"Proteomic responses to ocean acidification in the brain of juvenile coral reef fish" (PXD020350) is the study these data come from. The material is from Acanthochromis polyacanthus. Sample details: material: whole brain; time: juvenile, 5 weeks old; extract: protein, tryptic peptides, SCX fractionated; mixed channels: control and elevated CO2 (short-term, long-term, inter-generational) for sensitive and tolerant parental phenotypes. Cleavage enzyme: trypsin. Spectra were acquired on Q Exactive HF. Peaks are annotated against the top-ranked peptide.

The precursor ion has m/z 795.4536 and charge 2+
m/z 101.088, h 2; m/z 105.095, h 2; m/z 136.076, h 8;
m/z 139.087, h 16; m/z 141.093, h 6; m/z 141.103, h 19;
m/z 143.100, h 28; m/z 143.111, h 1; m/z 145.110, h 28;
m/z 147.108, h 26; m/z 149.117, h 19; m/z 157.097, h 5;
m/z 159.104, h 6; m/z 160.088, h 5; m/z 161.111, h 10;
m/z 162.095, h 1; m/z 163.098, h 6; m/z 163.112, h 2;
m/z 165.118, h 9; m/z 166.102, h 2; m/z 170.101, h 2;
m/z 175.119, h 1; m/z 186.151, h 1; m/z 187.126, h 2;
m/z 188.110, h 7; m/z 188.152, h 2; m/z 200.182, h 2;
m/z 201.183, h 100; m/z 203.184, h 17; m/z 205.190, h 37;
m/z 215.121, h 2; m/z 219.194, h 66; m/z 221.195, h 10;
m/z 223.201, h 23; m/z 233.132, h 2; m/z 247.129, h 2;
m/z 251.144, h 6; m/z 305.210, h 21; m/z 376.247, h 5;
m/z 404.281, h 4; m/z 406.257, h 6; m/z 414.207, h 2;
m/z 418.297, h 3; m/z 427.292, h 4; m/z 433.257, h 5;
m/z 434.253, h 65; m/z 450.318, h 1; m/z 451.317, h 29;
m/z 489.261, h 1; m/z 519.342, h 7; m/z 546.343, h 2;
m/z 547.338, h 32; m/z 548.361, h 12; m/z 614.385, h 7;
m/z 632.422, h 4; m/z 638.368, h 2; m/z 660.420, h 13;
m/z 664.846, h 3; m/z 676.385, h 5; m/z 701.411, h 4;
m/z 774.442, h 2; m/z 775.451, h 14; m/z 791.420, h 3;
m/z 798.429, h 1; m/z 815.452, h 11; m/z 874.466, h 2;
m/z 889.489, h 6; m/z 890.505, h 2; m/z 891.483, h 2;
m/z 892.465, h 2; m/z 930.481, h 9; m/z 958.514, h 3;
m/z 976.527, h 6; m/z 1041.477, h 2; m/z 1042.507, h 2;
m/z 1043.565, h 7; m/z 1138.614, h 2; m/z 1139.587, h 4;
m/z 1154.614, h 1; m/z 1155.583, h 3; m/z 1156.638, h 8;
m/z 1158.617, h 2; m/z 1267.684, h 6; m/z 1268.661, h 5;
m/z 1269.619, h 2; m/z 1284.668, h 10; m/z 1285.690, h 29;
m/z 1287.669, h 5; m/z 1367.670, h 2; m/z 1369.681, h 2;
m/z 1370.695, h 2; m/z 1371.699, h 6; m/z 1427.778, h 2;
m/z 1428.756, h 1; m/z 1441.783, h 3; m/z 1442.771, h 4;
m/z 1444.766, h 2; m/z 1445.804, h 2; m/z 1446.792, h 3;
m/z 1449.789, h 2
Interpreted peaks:
imm. Y: 136.08
cleaved tag: 305.21
a1: 406.26
b1: 434.25
y1: 451.32
a2: 519.34
b2: 547.34
y2: 614.39
a3: 632.42
b3: 660.42
y3: 701.41
b4: 775.45
y4-NH3: 798.43
y4: 815.45
b5: 889.49
y5: 930.48
b6-H2O: 958.51
b6: 976.53
y6: 1043.57
b7: 1139.59
y7: 1156.64
Top candidate: (itraq8)-ELIDNSYK(itraq8)
Match confidence: 99%
Mods: an iTRAQ 8-plex tag on the N-terminus and an iTRAQ 8-plex tag on K8 | Calculated monoisotopic mass: 1588.8922 Da | Precursor error: +0.3 ppm | Intensity explained: 30% | Cleavages seen: 7 of 7 | Precursor neutral mass: 1588.893 Da | Order not fixed by the main ion series: none